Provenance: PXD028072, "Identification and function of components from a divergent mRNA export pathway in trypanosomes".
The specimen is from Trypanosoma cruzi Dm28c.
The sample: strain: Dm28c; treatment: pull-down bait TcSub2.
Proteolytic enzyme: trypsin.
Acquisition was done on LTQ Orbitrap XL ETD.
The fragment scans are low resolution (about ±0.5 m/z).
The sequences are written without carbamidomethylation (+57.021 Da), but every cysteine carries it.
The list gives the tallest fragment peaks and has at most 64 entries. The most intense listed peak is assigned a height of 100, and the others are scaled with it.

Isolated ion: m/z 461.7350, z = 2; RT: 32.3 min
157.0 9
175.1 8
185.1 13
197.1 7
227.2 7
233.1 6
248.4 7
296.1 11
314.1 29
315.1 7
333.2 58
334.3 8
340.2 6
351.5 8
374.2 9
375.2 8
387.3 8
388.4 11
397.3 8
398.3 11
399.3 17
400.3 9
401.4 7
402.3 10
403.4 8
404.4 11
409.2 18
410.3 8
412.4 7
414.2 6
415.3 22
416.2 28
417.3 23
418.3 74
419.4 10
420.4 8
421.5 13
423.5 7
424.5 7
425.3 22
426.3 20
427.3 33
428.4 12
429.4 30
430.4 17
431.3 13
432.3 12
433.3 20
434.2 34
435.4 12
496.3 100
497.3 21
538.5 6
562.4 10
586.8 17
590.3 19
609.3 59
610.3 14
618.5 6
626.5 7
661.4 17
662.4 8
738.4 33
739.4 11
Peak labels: y1 175.1 | y3 333.2 | y4 496.3 | y5 609.3 | y6 738.4 | y7++ 418.3 | b2 185.1 | b3 314.1 | b4 427.3 | b5 590.3 | b3-H2O 296.1 | b4-H2O 409.2 | a4 399.3 | a2 or y1-H2O 157.0 | b4 isotope 428.4 | y4 isotope 497.3 | y5 isotope 610.3 | y6 isotope 739.4
Candidate: SPELYGTR
Confidence: firm, 99%
Modifications: none | Elemental formula: C40H63N11O14 | Theoretical neutral mass: 921.4556 Da | Explained intensity: 50% | Cleavages seen: 6 of 7 | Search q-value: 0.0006 | From protein: ATP-dependent RNA helicase (TCDM_09236, V5D6H9) | Position in protein: 874-881 | Species: Trypanosoma cruzi | Observed mass: 921.455 Da | Stretches of unproven order: G6-T7